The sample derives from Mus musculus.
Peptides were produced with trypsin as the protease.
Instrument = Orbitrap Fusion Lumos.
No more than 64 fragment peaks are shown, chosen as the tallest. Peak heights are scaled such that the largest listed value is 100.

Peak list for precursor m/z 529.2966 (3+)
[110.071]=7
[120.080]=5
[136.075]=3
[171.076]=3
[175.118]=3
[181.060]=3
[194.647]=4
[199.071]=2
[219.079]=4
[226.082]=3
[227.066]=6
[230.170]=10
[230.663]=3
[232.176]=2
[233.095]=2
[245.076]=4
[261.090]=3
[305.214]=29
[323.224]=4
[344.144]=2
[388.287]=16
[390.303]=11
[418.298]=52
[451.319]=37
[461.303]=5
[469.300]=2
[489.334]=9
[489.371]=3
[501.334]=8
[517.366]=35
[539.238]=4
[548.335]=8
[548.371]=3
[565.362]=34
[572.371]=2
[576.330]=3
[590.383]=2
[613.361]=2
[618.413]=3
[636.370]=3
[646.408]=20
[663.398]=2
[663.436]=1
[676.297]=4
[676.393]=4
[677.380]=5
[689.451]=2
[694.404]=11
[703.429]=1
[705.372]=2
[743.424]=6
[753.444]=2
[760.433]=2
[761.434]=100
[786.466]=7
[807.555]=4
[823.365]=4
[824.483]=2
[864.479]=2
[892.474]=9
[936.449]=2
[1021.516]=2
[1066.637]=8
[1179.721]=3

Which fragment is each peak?
451.319,y1 +K(tmtpro)
565.362,y2 +N
694.404,y3 +E
418.298,b1 +(tmtpro)-L
517.366,b2 +V
646.408,b3 +E
761.434,b4 +D
892.474,b5 +M
1021.516,b6 +E
548.335,y2-NH3
676.393,y3-H2O
677.380,y3-NH3
743.424,b4-H2O
390.303,a1
489.371,a2
618.413,a3
864.479,a5
227.066,ED-H2O internal
233.095,ME-CO internal
245.076,ED internal
261.090,ME internal
344.144,VED internal
305.214,tag ion

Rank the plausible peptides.
#1 (tmtpro)-LVEDMENK(tmtpro) (prob. 99%)

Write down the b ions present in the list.
b1, b2, b3, b4, b5 and b6.